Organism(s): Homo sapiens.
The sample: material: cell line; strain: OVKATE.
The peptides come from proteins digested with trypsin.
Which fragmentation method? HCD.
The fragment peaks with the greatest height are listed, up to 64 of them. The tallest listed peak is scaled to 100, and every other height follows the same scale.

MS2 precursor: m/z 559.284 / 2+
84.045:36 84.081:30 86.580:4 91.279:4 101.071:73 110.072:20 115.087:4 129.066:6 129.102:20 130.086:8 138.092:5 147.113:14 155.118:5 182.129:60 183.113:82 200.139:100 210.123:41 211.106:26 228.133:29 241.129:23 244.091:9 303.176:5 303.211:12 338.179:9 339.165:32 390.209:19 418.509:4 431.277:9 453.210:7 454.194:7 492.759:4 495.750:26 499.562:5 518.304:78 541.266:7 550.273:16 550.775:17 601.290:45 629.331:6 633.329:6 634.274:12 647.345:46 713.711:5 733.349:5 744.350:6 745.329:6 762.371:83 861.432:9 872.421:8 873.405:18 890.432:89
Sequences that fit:
1. QVQDESQRK, near certain, 99%
PTMs: none | Calculated monoisotopic mass: 1116.5523 Da | Protein: Plectin (PLEC, Q15149) | Protein's organism: Homo sapiens | Order not fixed by the main ion series: Q1-V2
Peak identities:
m/z 84.045: imm. E-H2O
m/z 84.081: imm. K-NH3
m/z 101.071: a1
m/z 129.102: y1-H2O
m/z 130.086: y1-NH3
m/z 147.113: y1
m/z 200.139: a2
m/z 210.123: b2-H2O
m/z 211.106: b2-NH3
m/z 228.133: b2
m/z 244.091: internal QD
m/z 303.211: y2
m/z 338.179: b3-H2O
m/z 339.165: b3-NH3
m/z 431.277: y3
m/z 453.210: b4-H2O
m/z 454.194: b4-NH3
m/z 518.304: y4
m/z 550.273: prec-H2O^2+
m/z 550.775: prec-NH3^2+
m/z 629.331: y5-H2O
m/z 647.345: y5
m/z 762.371: y6
m/z 872.421: y7-H2O
m/z 873.405: y7-NH3
m/z 890.432: y7